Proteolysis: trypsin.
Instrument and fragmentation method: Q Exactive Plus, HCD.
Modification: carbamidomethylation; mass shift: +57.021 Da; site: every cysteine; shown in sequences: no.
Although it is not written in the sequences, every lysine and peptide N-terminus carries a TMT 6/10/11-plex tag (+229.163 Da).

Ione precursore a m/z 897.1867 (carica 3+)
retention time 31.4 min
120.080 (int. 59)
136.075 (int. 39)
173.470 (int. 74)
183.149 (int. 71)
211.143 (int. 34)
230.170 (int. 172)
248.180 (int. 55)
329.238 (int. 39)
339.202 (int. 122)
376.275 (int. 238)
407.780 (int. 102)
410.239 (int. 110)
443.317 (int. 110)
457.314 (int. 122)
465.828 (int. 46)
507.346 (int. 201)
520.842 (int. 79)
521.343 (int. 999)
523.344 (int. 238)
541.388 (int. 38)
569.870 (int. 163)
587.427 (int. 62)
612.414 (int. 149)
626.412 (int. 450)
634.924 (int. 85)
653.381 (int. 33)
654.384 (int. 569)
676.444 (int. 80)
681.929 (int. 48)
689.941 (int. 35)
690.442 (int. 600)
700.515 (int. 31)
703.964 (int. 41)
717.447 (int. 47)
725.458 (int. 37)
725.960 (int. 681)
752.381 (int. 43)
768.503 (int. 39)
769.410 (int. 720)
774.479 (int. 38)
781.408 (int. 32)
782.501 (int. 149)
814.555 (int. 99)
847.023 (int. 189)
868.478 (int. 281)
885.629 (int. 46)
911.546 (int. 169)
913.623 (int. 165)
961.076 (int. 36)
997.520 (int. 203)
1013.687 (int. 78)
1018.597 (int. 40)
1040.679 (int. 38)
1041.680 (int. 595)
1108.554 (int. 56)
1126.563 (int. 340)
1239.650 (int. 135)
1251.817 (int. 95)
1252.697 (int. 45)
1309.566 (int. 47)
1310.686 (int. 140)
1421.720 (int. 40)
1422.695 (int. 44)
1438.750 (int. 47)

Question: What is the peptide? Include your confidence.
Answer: KLNVQPIQAIEEVN(+0.98)MFK, probability 0.99

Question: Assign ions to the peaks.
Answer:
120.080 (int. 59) imm(F)
136.075 (int. 39) n/a
173.470 (int. 74) n/a
183.149 (int. 71) int PI-CO
211.143 (int. 34) int PI
230.170 (int. 172) cleaved tag
248.180 (int. 55) n/a
329.238 (int. 39) n/a
339.202 (int. 122) int QPI
376.275 (int. 238) y1
407.780 (int. 102) b3²⁺
410.239 (int. 110) int PIQA
443.317 (int. 110) n/a
457.314 (int. 122) b4²⁺
465.828 (int. 46) n/a
507.346 (int. 201) n/a
520.842 (int. 79) n/a
521.343 (int. 999) b5²⁺
523.344 (int. 238) y2
541.388 (int. 38) n/a
569.870 (int. 163) b6²⁺
587.427 (int. 62) b1
612.414 (int. 149) n/a
626.412 (int. 450) b7²⁺
634.924 (int. 85) n/a
653.381 (int. 33) n/a
654.384 (int. 569) y3
676.444 (int. 80) n/a
681.929 (int. 48) b8-NH3²⁺
689.941 (int. 35) n/a
690.442 (int. 600) b8²⁺
700.515 (int. 31) b2
703.964 (int. 41) n/a
717.447 (int. 47) b9-NH3²⁺
725.458 (int. 37) n/a
725.960 (int. 681) b9²⁺
752.381 (int. 43) y4-NH3
768.503 (int. 39) n/a
769.410 (int. 720) y4
774.479 (int. 38) n/a
781.408 (int. 32) n/a
782.501 (int. 149) b10²⁺
814.555 (int. 99) b3
847.023 (int. 189) b11²⁺
868.478 (int. 281) y5
885.629 (int. 46) a4
911.546 (int. 169) b12²⁺
913.623 (int. 165) b4
961.076 (int. 36) b13²⁺
997.520 (int. 203) y6
1013.687 (int. 78) a5
1018.597 (int. 40) b14²⁺
1040.679 (int. 38) n/a
1041.680 (int. 595) b5
1108.554 (int. 56) y7-H2O
1126.563 (int. 340) y7
1239.650 (int. 135) y8
1251.817 (int. 95) b7
1252.697 (int. 45) n/a
1309.566 (int. 47) n/a
1310.686 (int. 140) y9
1421.720 (int. 40) y10-NH3
1422.695 (int. 44) n/a
1438.750 (int. 47) y10